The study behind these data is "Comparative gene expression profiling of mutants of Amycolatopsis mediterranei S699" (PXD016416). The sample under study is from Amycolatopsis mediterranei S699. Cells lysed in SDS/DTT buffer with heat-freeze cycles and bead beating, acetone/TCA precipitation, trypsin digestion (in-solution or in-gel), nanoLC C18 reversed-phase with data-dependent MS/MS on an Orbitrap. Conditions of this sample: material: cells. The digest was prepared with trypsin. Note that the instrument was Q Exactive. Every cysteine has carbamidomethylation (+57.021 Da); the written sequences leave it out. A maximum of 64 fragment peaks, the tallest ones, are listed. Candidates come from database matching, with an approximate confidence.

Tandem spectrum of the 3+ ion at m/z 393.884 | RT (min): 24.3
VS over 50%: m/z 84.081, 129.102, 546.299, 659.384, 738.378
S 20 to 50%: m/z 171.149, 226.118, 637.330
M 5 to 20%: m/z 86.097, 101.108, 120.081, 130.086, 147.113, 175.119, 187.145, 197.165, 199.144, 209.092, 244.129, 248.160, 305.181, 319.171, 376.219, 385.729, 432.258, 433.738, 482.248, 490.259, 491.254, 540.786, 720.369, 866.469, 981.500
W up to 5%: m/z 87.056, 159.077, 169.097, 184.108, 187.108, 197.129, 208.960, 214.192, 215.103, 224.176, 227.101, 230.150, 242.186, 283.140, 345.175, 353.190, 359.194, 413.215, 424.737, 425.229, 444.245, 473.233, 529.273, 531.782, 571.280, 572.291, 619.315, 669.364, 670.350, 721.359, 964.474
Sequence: VVDKTFNAGTK 99%
Share of listed intensity explained: 69%
Bonds covered: 10 of 10
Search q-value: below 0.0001
From protein: Elongation factor P (efp, A0A9R0NVF0)
Location: 49-59
Taxon: Amycolatopsis mediterranei
Observed mass: 1178.630 Da
Fragment annotation: 129.10 = y(1)-H2O, 84.08 = immonium K-NH3, 738.38 = y(7), 171.15 = a(2), 637.33 = y(6), 491.25 = y(9) 2+, 433.74 = y(8) 2+, 244.13 = int. DK, 305.18 = y(3), 147.11 = y(1), 376.22 = y(4), 490.26 = y(5), 720.37 = y(7)-H2O, 540.79 = y(10) 2+, 482.25 = y(9)-H2O 2+, 319.17 = y(6) 2+, 199.14 = b(2), 248.16 = y(2), 130.09 = y(1)-NH3, 866.47 = y(8), 981.50 = y(9), 101.11 = immonium K, 120.08 = immonium F, 425.23 = y(8)-NH3 2+, 721.36 = y(7)-NH3, 473.23 = y(5)-NH3, 187.11 = int. VD-CO, 345.18 = int. DKT, 531.78 = y(10)-H2O 2+, 215.10 = int. VD, 359.19 = y(4)-NH3, 444.25 = int. VDKT, 87.06 = immonium N, 964.47 = y(9)-NH3, 619.32 = y(6)-H2O, 424.74 = y(8)-H2O 2+, 159.08 = int. GT, 230.15 = y(2)-H2O